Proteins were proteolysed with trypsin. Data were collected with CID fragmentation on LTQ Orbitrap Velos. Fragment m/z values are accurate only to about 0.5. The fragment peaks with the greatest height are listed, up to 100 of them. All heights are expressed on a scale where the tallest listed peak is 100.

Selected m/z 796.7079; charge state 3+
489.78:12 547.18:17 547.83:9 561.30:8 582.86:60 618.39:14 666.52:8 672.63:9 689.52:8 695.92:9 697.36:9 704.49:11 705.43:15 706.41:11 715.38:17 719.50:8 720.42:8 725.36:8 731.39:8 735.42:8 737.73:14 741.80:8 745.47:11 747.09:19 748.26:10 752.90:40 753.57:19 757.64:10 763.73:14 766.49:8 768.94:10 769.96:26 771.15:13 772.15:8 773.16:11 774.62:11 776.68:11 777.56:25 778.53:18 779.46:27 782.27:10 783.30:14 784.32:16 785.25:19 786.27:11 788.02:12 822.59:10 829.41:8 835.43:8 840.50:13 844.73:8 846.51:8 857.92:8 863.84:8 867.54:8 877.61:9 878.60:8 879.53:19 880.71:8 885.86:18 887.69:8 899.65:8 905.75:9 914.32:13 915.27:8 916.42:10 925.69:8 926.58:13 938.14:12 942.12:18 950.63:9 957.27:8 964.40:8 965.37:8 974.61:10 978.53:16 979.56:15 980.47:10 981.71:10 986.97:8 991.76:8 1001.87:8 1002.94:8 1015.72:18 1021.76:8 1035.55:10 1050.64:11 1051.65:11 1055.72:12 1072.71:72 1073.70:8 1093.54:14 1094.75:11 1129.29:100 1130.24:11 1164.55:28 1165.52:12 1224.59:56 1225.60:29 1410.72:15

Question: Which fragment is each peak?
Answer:
* 1129.29 = b19^2
* 1072.71 = b18^2
* 582.86 = b10^2
* 1224.59 = y10
* 1225.60 = y10 13C
* 1164.55 = b10
* 777.56 = b13^2
* 879.53 = b7
* 1015.72 = b17^2
* 942.12 = b16^2
* 978.53 = b8
* 1410.72 = y12
* 489.78 = b8^2
* 1165.52 = b10 13C
* 1035.55 = b9
* 695.92 = b12^2
* 731.39 = y6-17
* 880.71 = b7 13C
* 835.43 = y7

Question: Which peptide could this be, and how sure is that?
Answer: ITDKYEEVGEPEYSEIM[Oxidation]NLI, probability 99%

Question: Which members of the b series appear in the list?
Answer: b7, b8, b9, b10, b12, b13, b16, b17, b18 and b19.

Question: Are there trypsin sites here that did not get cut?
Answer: 1, located after K4.